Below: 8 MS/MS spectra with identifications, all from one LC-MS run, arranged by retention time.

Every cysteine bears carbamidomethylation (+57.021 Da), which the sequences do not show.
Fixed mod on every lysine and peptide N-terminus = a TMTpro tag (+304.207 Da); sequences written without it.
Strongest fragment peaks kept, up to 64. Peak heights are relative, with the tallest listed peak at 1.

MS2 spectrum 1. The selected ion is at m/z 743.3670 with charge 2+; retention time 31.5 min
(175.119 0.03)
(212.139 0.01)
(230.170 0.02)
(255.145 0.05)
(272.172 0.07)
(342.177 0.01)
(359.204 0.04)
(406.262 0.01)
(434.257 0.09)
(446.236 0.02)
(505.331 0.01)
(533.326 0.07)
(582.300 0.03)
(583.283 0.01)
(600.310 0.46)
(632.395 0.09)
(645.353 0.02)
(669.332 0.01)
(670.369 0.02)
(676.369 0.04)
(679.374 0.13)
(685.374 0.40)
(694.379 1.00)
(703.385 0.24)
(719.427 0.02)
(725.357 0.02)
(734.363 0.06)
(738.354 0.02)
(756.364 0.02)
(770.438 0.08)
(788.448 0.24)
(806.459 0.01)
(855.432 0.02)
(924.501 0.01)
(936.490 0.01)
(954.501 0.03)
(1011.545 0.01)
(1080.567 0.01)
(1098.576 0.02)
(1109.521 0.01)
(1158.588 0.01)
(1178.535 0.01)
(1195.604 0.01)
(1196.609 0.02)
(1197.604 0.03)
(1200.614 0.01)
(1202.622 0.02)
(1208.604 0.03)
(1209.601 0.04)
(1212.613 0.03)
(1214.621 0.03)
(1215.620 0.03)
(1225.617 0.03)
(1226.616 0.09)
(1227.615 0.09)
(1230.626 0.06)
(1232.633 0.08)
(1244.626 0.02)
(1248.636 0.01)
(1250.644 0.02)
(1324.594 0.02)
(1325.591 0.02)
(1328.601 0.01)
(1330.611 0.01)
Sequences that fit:
* EVVSS[Phospho]PGSSPR 99%
Calculated mass: 1484.7197 Da; Share of listed intensity explained: 57%; Bonds covered: 9 of 10; Organism: Homo sapiens; Residues whose order the peaks leave open: P6-G7
Fragment annotation: 175.12 (y1) | 272.17 (y2) | 359.20 (y3) | 446.24 (y4) | 600.31 (y6) | 434.26 (b1) | 533.33 (b2) | 632.40 (b3) | 719.43 (b4) | 255.15 (y2-NH3) | 342.18 (y3-NH3) | 582.30 (y6-H2O) | 583.28 (y6-NH3) | 669.33 (y7-H3PO4) | 756.36 (y8-H3PO4) | 855.43 (y9-H3PO4) | 954.50 (y10-H3PO4) | 788.45 (b5-H3PO4) | 1109.52 (b8-H2O) | 406.26 (a1) | 505.33 (a2) | 694.38 (precursor-H3PO4^2) | 734.36 (precursor-H2O^2)

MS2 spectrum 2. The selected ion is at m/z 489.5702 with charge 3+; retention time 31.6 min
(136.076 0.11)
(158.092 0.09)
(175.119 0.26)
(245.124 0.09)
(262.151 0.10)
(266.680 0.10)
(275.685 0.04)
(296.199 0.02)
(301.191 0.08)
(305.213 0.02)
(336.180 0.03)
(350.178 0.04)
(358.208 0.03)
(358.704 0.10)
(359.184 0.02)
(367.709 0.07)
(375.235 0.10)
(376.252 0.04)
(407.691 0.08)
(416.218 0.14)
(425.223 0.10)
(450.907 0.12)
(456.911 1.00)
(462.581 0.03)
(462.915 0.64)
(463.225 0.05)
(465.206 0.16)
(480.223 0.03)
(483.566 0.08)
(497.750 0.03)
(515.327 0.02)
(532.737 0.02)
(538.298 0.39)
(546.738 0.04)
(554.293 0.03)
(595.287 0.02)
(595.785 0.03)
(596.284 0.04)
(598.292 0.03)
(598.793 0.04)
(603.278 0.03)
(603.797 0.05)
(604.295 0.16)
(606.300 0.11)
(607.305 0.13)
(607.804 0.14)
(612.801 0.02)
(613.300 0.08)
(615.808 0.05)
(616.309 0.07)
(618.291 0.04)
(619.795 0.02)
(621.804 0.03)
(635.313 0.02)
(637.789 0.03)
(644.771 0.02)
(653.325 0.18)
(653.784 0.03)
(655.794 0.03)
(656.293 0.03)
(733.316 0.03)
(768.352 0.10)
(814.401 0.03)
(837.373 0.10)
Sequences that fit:
* ARS[Phospho]DDYLSR 99%
Calculated mass: 1465.6887 Da; Share of listed intensity explained: 60%; Bonds covered: 8 of 8; Organism: Homo sapiens; Residues whose order the peaks leave open: none
Fragment annotation: 175.12 (y1) | 262.15 (y2) | 375.24 (y3) | 538.30 (y4) | 653.33 (y5) | 768.35 (y6) | 376.25 (b1) | 266.68 (b2^2) | 350.18 (b3^2) | 407.69 (b4^2) | 465.21 (b5^2) | 546.74 (b6^2) | 603.28 (b7^2) | 158.09 (y1-NH3) | 245.12 (y2-NH3) | 358.21 (y3-NH3) | 635.31 (y5-H2O) | 837.37 (y7-H3PO4) | 515.33 (b2-NH3) | 301.19 (b3-H3PO4^2) | 358.70 (b4-H3PO4^2) | 416.22 (b5-H3PO4^2) | 497.75 (b6-H3PO4^2) | 554.29 (b7-H3PO4^2) | 637.79 (b8-H2O^2) | 456.91 (precursor-H3PO4^3) | 483.57 (precursor-H2O^3) | 136.08 (Y immonium) | 305.21 (cleaved tag)

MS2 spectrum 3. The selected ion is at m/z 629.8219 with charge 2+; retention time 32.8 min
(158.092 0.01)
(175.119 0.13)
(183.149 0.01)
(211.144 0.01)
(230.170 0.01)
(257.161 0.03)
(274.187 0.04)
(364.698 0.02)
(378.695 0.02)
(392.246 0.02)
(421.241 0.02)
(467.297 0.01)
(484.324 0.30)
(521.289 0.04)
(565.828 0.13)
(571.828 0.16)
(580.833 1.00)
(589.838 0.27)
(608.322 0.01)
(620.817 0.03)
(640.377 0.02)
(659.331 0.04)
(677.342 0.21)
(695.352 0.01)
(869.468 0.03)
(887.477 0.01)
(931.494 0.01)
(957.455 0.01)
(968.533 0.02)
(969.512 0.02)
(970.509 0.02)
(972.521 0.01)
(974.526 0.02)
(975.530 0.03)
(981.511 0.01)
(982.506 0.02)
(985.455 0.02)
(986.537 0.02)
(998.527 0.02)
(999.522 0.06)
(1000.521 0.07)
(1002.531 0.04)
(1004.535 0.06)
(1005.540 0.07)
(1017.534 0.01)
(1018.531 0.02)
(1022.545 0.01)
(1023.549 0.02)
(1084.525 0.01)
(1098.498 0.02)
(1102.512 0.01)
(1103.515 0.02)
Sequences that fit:
* SESS[Phospho]PIVR 98%
Calculated mass: 1257.6291 Da; Share of listed intensity explained: 60%; Bonds covered: 6 of 7; Organism: Homo sapiens; Residues whose order the peaks leave open: P5-I6
Fragment annotation: 175.12 (y1) | 274.19 (y2) | 484.32 (y4) | 392.25 (b1) | 521.29 (b2) | 608.32 (b3) | 985.46 (b6) | 1084.53 (b7) | 158.09 (y1-NH3) | 257.16 (y2-NH3) | 467.30 (y4-NH3) | 640.38 (y6-H3PO4) | 677.34 (b4-H3PO4) | 887.48 (b6-H3PO4) | 957.46 (a6) | 580.83 (precursor-H3PO4^2) | 620.82 (precursor-H2O^2) | 183.15 (internal PI-CO) | 211.14 (internal PI)

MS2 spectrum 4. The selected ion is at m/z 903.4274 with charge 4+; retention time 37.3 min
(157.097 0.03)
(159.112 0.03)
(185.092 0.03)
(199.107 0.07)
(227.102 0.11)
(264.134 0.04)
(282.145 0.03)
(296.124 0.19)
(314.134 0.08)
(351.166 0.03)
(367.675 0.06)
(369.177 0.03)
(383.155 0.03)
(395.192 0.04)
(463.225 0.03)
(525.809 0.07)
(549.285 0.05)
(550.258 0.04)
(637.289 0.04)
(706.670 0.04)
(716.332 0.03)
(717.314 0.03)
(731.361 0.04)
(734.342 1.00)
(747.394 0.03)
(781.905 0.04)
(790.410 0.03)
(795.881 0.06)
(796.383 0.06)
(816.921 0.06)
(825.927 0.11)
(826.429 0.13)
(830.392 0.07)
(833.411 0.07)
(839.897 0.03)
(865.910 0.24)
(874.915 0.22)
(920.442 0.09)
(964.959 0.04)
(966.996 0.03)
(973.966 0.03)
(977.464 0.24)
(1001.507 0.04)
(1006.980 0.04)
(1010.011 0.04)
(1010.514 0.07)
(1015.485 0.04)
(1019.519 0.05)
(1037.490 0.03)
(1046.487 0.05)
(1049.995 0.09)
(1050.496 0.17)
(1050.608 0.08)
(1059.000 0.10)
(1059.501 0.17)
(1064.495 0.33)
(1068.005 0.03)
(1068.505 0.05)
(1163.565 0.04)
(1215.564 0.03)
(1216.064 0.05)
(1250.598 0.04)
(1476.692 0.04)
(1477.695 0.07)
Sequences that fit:
* EDKS[Phospho]PSEESAPTTSPESVSGSVPSSGSSGR 98%
Calculated mass: 3609.6816 Da; Share of listed intensity explained: 82%; Bonds covered: 16 of 29; Organism: Homo sapiens; Residues whose order the peaks leave open: E1-D2, K3-E7, S9-A10, P11-T12, T13-S14, P15-E16, G26-R30
Fragment annotation: 463.23 (y5) | 550.26 (y6) | 637.29 (y7) | 734.34 (y8) | 367.68 (y8^2) | 833.41 (y9) | 920.44 (y10) | 977.46 (y11) | 1064.50 (y12) | 1163.57 (y13) | 1250.60 (y14) | 1476.69 (y16) | 549.29 (b2) | 731.36 (b7^2) | 795.88 (b8^2) | 874.92 (b10^2) | 973.97 (b12^2) | 1068.01 (b14^2) | 716.33 (y8-H2O) | 717.31 (y8-NH3) | 1046.49 (y12-H2O) | 1050.61 (b4-H3PO4) | 525.81 (b4-H3PO4^2) | 790.41 (b9-H3PO4^2) | 830.39 (b9-H2O^2) | 825.93 (b10-H3PO4^2) | 865.91 (b10-H2O^2) | 964.96 (b12-H2O^2) | 1015.49 (b13-H2O^2) | 1059.00 (b14-H2O^2) | 1059.50 (b14-NH3^2) | 1215.56 (b17-H2O^2) | 1216.06 (b17-NH3^2) | 157.10 (internal PS-CO) | 185.09 (internal PS) | 199.11 (internal PT) | 227.10 (internal PE) | 296.12 (internal PSE-H2O) | 314.13 (internal PSE) | 796.38 (b8^2 iso1) | 826.43 (b10-H3PO4^2 iso1) | 1068.51 (b14^2 iso1) | 1477.70 (y16 iso1)

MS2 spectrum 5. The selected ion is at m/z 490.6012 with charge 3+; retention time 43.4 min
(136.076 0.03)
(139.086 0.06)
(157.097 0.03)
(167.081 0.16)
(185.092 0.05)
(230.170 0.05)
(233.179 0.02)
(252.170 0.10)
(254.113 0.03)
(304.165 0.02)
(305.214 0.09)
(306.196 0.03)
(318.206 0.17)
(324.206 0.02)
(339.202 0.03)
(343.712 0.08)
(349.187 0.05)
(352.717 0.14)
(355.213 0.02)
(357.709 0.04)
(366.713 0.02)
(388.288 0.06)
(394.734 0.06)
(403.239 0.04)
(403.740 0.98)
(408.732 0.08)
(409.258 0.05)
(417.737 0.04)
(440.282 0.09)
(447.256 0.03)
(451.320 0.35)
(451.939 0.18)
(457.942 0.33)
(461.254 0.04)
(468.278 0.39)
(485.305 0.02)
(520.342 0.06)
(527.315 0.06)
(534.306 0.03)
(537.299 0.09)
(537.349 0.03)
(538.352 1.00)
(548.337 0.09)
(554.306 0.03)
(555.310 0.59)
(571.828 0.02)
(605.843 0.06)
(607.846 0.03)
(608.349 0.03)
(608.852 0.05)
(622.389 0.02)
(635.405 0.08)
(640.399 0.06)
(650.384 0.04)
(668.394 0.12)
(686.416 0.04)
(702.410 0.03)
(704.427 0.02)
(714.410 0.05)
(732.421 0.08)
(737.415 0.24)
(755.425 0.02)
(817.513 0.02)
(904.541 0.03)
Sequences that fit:
* YSLS[Phospho]PSK 99%
Calculated mass: 1468.7824 Da; Share of listed intensity explained: 61%; Bonds covered: 6 of 6; Residues whose order the peaks leave open: none
Fragment annotation: 451.32 (y1) | 538.35 (y2) | 635.41 (y3) | 318.21 (y3^2) | 468.28 (b1) | 555.31 (b2) | 668.39 (b3) | 520.34 (y2-H2O) | 704.43 (y4-H3PO4) | 352.72 (y4-H3PO4^2) | 817.51 (y5-H3PO4) | 409.26 (y5-H3PO4^2) | 904.54 (y6-H3PO4) | 537.30 (b2-H2O) | 650.38 (b3-H2O) | 737.42 (b4-H3PO4) | 440.28 (a1) | 527.32 (a2) | 640.40 (a3) | 457.94 (precursor-H3PO4^3) | 157.10 (internal PS-CO) | 167.08 (internal PS-H2O) | 185.09 (internal PS) | 136.08 (Y immonium) | 305.21 (cleaved tag)

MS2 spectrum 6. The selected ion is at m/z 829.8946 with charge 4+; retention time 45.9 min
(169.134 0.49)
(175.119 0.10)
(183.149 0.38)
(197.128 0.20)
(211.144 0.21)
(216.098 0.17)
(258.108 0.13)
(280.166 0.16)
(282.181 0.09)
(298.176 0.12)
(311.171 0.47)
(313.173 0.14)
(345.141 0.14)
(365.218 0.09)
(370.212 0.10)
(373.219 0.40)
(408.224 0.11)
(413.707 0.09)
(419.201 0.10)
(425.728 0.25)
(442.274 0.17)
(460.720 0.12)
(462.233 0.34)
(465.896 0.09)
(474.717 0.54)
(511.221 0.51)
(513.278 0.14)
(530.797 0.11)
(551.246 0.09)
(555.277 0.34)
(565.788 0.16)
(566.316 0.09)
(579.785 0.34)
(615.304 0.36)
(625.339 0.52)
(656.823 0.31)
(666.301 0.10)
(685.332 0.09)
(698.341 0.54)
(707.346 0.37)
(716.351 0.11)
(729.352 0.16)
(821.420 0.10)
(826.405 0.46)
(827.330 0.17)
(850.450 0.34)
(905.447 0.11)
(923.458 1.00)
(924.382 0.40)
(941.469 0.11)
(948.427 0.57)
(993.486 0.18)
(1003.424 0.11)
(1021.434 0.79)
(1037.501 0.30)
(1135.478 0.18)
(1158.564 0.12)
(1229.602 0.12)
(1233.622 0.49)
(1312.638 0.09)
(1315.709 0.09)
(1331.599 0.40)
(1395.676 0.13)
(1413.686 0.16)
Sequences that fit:
* HGGS[Phospho]PQPLATTPLSQEPVNPPSEAS[Phospho]PTR 98%
Calculated mass: 3315.5499 Da; Share of listed intensity explained: 89%; Bonds covered: 13 of 27; Organism: Homo sapiens; Residues whose order the peaks leave open: G2-Q6, P7-L8, P12-L13, S14-E16, P17-V18, S22-S25, P26-T27
Fragment annotation: 175.12 (y1) | 373.22 (y3) | 827.33 (y7) | 924.38 (y8) | 1021.43 (y9) | 511.22 (y9^2) | 1135.48 (y10) | 1331.60 (y12) | 666.30 (y12^2) | 442.27 (b1) | 948.43 (b6) | 474.72 (b6^2) | 1158.56 (b8) | 579.79 (b8^2) | 1229.60 (b9) | 615.30 (b9^2) | 716.35 (b11^2) | 821.42 (b13^2) | 993.49 (b16^2) | 513.28 (y5-H3PO4) | 729.35 (y7-H3PO4) | 826.41 (y8-H3PO4) | 413.71 (y8-H3PO4^2) | 923.46 (y9-H3PO4) | 1003.42 (y9-H2O) | 462.23 (y9-H3PO4^2) | 1037.50 (y10-H3PO4) | 1233.62 (y12-H3PO4) | 625.34 (b4-H3PO4) | 313.17 (b4-H3PO4^2) | 850.45 (b6-H3PO4) | 425.73 (b6-H3PO4^2) | 530.80 (b8-H3PO4^2) | 566.32 (b9-H3PO4^2) | 1312.64 (b10-H2O) | 656.82 (b10-H2O^2) | 1413.69 (b11-H2O) | 707.35 (b11-H2O^2) | 169.13 (internal PV-CO) | 183.15 (internal PL-CO) | 197.13 (internal PV) | 211.14 (internal PL) | 216.10 (internal SQ) | 258.11 (internal QE) | 280.17 (internal PLS-H2O) | 282.18 (internal PLA) | 298.18 (internal PLS) | 311.17 (internal PVN) | 345.14 (internal SQE) | 408.22 (internal PVNP) | 555.28 (internal PLSQE)

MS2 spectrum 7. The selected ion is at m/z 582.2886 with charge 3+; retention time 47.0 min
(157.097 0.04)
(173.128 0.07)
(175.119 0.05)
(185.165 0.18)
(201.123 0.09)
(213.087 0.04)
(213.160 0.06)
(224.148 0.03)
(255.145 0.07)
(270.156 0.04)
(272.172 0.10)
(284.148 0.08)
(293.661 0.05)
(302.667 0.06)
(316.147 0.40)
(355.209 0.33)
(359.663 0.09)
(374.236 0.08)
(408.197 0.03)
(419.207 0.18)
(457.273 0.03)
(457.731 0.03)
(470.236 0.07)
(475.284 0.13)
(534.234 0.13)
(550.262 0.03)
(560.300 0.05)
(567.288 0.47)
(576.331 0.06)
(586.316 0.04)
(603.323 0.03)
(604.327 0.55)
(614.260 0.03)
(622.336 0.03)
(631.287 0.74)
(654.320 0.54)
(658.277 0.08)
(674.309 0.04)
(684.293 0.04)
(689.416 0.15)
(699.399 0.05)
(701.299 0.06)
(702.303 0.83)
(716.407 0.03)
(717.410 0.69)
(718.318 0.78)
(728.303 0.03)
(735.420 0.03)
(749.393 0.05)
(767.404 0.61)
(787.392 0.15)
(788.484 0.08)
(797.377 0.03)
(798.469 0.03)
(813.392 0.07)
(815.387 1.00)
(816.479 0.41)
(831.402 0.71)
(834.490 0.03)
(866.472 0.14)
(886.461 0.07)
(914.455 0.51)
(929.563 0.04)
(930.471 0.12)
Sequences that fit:
* S[Phospho]TELVLSPDM[Oxidation]PR 85%
* ST[Phospho]ELVLSPDM[Oxidation]PR 15%
The doubt is over which residue is modified.
Calculated mass: 1743.8439 Da; Share of listed intensity explained: 90%; Bonds covered: 9 of 11; Organism: Homo sapiens; Residues whose order the peaks leave open: S1-E3
Fragment annotation, assuming the first: 175.12 (y1) | 272.17 (y2) | 419.21 (y3) | 534.23 (y4) | 631.29 (y5) | 316.15 (y5^2) | 718.32 (y6) | 359.66 (y6^2) | 831.40 (y7) | 930.47 (y8) | 702.30 (b3) | 815.39 (b4) | 914.46 (b5) | 255.15 (y2-NH3) | 355.21 (y3-CH4SO) | 470.24 (y4-CH4SO) | 567.29 (y5-CH4SO) | 614.26 (y5-NH3) | 284.15 (y5-CH4SO^2) | 654.32 (y6-CH4SO) | 701.30 (y6-NH3) | 767.40 (y7-CH4SO) | 813.39 (y7-H2O) | 866.47 (y8-CH4SO) | 475.28 (b2-H3PO4) | 604.33 (b3-H3PO4) | 684.29 (b3-H2O) | 717.41 (b4-H3PO4) | 797.38 (b4-H2O) | 816.48 (b5-H3PO4) | 929.56 (b6-H3PO4) | 674.31 (a3) | 787.39 (a4) | 886.46 (a5) | 173.13 (internal LS-CO) | 185.17 (internal LV-CO) | 201.12 (internal LS) | 213.09 (internal PD) | 213.16 (internal LV)

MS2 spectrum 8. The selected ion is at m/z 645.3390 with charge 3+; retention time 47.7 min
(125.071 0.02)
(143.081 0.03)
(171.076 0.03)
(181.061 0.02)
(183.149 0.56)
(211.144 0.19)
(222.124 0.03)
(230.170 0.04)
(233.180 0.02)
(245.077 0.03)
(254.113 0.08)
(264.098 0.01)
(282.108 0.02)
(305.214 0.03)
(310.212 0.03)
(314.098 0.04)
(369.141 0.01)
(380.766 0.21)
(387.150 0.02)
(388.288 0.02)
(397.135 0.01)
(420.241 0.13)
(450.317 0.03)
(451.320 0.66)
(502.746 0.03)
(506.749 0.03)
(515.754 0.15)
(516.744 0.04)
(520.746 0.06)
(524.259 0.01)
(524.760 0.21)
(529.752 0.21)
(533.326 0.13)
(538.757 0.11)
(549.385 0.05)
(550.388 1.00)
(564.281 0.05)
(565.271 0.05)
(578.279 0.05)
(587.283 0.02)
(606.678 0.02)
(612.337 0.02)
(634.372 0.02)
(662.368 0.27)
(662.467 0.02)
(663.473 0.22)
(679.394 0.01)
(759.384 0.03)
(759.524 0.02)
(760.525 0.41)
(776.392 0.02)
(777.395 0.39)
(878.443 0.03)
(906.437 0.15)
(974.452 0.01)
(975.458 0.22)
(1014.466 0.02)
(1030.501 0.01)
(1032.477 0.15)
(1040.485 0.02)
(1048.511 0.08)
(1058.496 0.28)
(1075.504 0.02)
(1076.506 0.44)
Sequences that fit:
* DLEDES[Phospho]TPIVK 85%
* DLEDEST[Phospho]PIVK 15%
The doubt is over which residue is modified.
Calculated mass: 1932.9942 Da; Share of listed intensity explained: 70%; Bonds covered: 9 of 10; Organism: Homo sapiens; Residues whose order the peaks leave open: S6-T7
Fragment annotation, assuming the first: 451.32 (y1) | 550.39 (y2) | 663.47 (y3) | 760.53 (y4) | 380.77 (y4^2) | 420.24 (b1) | 533.33 (b2) | 662.37 (b3) | 777.40 (b4) | 906.44 (b5) | 759.38 (b4-H2O) | 975.46 (b6-H3PO4) | 1076.51 (b7-H3PO4) | 634.37 (a3) | 878.44 (a5) | 183.15 (internal PI-CO) | 211.14 (internal PI) | 245.08 (internal ED) | 310.21 (internal PIV) | 305.21 (cleaved tag)

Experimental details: Sample: Homo sapiens. Experimental condition: run type: fraction series; extract: Fe-NTA phosphopeptide enrichment; fraction: 19. The digest was prepared with trypsin. Instrument and fragmentation method: Orbitrap Ascend, HCD.